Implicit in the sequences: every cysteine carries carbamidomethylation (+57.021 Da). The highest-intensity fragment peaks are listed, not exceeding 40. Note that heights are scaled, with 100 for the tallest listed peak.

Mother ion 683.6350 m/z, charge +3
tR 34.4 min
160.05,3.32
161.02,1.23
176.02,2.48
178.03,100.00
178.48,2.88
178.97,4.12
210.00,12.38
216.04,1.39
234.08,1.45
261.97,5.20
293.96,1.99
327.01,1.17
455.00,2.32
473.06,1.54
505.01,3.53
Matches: {"[+27.9949]-TSQLTDHSEETNSDELSK": "35%", "other": "65%"}
Peak annotations: none made

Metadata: enzyme=trypsin. Fragmented using HCD. MS2 resolution: low (0.5 m/z tolerance).